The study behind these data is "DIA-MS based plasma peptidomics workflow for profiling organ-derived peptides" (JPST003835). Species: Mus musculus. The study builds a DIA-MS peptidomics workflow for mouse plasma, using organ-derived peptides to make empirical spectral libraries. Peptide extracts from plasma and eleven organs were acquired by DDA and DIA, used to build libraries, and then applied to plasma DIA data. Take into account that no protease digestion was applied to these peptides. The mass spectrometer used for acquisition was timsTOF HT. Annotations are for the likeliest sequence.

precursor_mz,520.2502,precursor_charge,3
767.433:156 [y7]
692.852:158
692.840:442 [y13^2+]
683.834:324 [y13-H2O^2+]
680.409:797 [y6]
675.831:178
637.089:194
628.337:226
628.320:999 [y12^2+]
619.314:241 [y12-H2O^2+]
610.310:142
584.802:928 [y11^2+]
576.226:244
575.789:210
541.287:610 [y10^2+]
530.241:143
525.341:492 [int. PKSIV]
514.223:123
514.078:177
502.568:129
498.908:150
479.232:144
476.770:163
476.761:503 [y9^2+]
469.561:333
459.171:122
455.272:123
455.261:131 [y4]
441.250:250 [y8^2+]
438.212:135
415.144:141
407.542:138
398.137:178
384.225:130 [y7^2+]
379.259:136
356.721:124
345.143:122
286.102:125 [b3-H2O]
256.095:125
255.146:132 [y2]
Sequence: SSESSEANSPKSIVH
Est. probability: 99%
Mods: none; Formula: C63H103N19O27; Theoretical neutral mass: 1557.7271 Da; Bonds covered: 10 of 14; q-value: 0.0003; Source protein: Seminal vesicle secretory protein 6 (Svs6, Q64356); Neutral mass: 1557.729 Da; Order not fixed by the main ion series: P10-K11, S12-I13, V14-H15